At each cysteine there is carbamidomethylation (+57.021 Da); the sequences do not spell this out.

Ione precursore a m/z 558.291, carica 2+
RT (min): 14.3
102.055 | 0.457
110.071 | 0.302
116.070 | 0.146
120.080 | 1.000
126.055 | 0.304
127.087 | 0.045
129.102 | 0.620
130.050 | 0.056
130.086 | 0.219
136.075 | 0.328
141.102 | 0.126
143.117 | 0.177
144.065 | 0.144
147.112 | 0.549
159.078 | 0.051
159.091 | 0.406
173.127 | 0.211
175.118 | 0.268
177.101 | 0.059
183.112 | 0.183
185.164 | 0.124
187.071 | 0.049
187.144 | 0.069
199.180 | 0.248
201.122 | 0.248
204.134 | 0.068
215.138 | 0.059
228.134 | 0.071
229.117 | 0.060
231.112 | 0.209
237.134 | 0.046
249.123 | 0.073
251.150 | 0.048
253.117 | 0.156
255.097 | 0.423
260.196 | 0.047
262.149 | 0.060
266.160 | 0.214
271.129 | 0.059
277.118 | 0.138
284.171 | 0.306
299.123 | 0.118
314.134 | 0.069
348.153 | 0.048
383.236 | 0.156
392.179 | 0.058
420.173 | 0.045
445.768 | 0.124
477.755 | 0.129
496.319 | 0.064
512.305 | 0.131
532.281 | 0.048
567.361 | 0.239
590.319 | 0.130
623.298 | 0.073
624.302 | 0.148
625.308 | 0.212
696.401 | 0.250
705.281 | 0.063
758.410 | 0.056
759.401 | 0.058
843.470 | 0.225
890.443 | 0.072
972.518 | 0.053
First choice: [Acetyl]-TEFEAIVHK (prob. 99%)
Modified residues: acetylation on the N-terminus
Theoretical neutral mass: 1114.5659 Da
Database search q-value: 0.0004
From protein: I/LWEQ domain-containing protein (hipA, Q1ZXE9)
Organism: Dictyostelium discoideum
Neutral mass: 1114.567 Da
Stretches of unproven order: none
Assignments:
m/z 120.080: F immonium
m/z 129.102: y1-18
m/z 147.112: y1
m/z 102.055: E immonium
m/z 255.097: b2-18
m/z 284.171: y2
m/z 110.071: H immonium
m/z 696.401: y6
m/z 567.361: y5
m/z 843.470: y7
m/z 130.086: y1-17
m/z 266.160: y2-18
m/z 383.236: y3
m/z 116.070: a1
m/z 144.065: b1
m/z 477.755: y8-18^2+
m/z 496.319: y4
m/z 392.179: a3
m/z 972.518: y8
m/z 348.153: int FEA
m/z 420.173: b3

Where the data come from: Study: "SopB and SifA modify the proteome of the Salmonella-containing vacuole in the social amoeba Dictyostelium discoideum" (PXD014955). Species listed for the study: Dictyostelium discoideum and Salmonella enterica subsp. enterica serovar Typhimurium str. 14028S. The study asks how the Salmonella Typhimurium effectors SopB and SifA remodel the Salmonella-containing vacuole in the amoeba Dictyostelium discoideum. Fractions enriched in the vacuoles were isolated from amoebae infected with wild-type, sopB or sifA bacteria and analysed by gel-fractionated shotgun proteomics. Experimental condition: fraction: gel slice 3. Digestion of the proteins employed trypsin. Spectra from Q Exactive, fragmentation method HCD.